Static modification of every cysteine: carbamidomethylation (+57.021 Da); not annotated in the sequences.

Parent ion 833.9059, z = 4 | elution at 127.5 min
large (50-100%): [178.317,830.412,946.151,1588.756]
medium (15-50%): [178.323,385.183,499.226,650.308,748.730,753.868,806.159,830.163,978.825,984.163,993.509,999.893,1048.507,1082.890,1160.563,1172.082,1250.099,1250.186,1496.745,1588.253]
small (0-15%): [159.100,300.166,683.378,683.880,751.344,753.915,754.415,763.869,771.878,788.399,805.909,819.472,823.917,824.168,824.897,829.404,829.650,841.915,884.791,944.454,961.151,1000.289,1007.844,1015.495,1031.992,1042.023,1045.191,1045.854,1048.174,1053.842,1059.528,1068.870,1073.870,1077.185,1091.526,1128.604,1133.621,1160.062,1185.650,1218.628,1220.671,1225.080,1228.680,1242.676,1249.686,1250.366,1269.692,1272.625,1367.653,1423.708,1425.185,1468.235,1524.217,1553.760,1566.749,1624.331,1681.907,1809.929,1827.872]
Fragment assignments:
- z1 +R, 159.100
- z9, 1015.495
- z11 +EK, 1272.625
- z13^2 +AY, 753.868
- z18^2, 1031.992
- z27^3, 1048.174
- z28^3 +S, 1077.185
- c16, 1827.872
- c20^2, 1160.062
- c24^2, 1367.653
- c27^2 +LAE, 1524.217
- c28^2 +Q, 1588.253
- prec-H2O^4, 829.404
- prec-NH3^4, 829.650
- z27^3 M+1, 1048.507
- c20^2 M+1, 1160.563
- c28^2 M+1, 1588.756
Peptide matches: {"SSFFDQVTVKDDELQAAYEKETANLAEQR": 0.90}
Chemical formula: C144H222N38O53; Share of listed intensity explained: 22%; Backbone bonds with an ion: 9 of 28; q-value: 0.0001; Precursor neutral mass: 3331.594 Da

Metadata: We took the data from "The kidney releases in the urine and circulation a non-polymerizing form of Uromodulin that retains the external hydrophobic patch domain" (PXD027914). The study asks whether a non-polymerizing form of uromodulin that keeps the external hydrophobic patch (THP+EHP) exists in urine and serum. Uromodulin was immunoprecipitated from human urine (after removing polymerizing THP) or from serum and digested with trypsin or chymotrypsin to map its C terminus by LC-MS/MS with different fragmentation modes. Recorded for this sample: organism: Homo sapiens; method: Orbitrap Fusion Lumos, trypsin digest, EThcD. Peptides were produced with trypsin as the protease. The fragmentation method was EThcD.